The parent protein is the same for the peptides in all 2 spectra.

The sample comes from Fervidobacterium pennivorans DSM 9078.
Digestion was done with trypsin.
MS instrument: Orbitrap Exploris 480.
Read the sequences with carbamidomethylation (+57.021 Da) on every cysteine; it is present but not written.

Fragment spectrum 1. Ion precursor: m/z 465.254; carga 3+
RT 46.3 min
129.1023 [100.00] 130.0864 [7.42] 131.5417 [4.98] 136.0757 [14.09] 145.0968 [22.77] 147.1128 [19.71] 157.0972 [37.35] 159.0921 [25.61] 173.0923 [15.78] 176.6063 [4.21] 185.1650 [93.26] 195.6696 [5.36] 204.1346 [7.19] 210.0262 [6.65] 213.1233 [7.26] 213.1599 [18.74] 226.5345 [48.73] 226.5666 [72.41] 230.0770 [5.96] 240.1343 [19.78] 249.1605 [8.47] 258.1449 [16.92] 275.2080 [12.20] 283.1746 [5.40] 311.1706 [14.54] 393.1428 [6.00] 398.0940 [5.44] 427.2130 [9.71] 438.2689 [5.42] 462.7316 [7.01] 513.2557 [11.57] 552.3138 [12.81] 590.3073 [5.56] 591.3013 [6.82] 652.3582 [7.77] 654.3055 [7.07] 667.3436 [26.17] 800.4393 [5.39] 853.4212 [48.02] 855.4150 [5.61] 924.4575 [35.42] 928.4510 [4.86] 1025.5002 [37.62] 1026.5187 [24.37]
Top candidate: IVGVTAWDNYKK, 99%
What each peak is: 129.1023 [y1-H2O]; 185.1650 [a2]; 853.4212 [y6]; 1025.5002 [y8]; 157.0972 [int. VG]; 924.4575 [y7]; 667.3436 [y5]; 159.0921 [Imm-W]; 145.0968 [int. TA-CO]; 240.1343 [int. GVT-H2O]; 147.1128 [y1]; 213.1599 [b2]; 258.1449 [int. GVT]; 173.0923 [int. TA]; 136.0757 [Imm-Y]; 552.3138 [y4]; 275.2080 [y2]; 513.2557 [y8(2+)]; 427.2130 [y6(2+)]; 130.0864 [y1-NH3]; 462.7316 [y7(2+)]; 591.3013 [y10(2+)]; 393.1428 [int. DNY]; 230.0770 [int. DN]; 438.2689 [y3]

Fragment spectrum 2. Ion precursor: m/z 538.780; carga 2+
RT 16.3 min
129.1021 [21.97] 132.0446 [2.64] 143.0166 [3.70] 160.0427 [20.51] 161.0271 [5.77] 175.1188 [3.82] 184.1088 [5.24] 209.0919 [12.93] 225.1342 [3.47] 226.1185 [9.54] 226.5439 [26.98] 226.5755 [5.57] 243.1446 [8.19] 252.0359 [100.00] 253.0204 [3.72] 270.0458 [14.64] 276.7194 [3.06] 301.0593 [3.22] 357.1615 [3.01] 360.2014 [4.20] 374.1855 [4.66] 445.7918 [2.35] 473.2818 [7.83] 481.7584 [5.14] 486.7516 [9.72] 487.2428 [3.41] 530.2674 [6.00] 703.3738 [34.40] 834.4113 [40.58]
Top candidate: NKMTEIGQR, 99%
What each peak is: 834.4113 [y7]; 703.3738 [y6]; 226.1185 [b2-NH3]; 243.1446 [b2]; 473.2818 [y4]; 530.2674 [precursor-NH3(2+)]; 481.7584 [y8(2+)]; 374.1855 [b3]; 360.2014 [y3]; 175.1188 [y1]; 225.1342 [b2-H2O]; 357.1615 [b3-NH3]

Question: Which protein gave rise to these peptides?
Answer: ABC-type Fe3+-hydroxamate transport system, periplasmic component (Ferpe_0795, H9UBL8).

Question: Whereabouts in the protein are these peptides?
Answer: IVGVTAWDNYKK (67-78), NKMTEIGQR (159-167).

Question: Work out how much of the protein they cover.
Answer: Out of 302 residues, 21; that is 7%.